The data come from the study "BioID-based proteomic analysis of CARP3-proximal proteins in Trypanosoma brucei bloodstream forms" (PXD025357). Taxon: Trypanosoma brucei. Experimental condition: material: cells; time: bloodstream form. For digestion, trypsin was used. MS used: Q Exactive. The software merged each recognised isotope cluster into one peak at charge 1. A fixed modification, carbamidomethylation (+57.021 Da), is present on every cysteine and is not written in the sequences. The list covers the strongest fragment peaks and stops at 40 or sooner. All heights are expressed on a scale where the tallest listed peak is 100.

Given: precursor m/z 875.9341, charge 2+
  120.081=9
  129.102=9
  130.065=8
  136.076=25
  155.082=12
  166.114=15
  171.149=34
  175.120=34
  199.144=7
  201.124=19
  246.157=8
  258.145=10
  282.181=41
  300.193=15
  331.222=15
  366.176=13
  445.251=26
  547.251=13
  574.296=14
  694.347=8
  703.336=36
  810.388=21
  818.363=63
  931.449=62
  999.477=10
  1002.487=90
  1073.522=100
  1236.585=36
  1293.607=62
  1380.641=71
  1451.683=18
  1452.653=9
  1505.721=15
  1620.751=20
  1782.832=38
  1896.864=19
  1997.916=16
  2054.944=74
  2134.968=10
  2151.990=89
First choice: LSVASGYAALDEEAQAR
Est. probability: 0.99
Elemental formula: C74H119N21O28; Calculated mass: 1749.8533 Da; Bonds covered: 14 of 16; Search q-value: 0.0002
Identified fragments:
  120.081=9 [unknown]
  129.102=9 [unknown]
  130.065=8 [unknown]
  136.076=25 [imm. Y]
  155.082=12 [unknown]
  166.114=15 [unknown]
  171.149=34 [unknown]
  175.120=34 [y1]
  199.144=7 [unknown]
  201.124=19 [b2]
  246.157=8 [y2]
  258.145=10 [int(SVA)]
  282.181=41 [b3-H2O]
  300.193=15 [b3]
  331.222=15 [unknown]
  366.176=13 [unknown]
  445.251=26 [y4]
  547.251=13 [unknown]
  574.296=14 [y5]
  694.347=8 [unknown]
  703.336=36 [y6]
  810.388=21 [y16-H2O 2+]
  818.363=63 [y7]
  931.449=62 [y8]
  999.477=10 [unknown]
  1002.487=90 [y9]
  1073.522=100 [y10]
  1236.585=36 [y11]
  1293.607=62 [y12]
  1380.641=71 [y13]
  1451.683=18 [y14]
  1452.653=9 [unknown]
  1505.721=15 [b15]
  1620.751=20 [y16-NH3]
  1782.832=38 [unknown]
  1896.864=19 [unknown]
  1997.916=16 [unknown]
  2054.944=74 [unknown]
  2134.968=10 [unknown]
  2151.990=89 [unknown]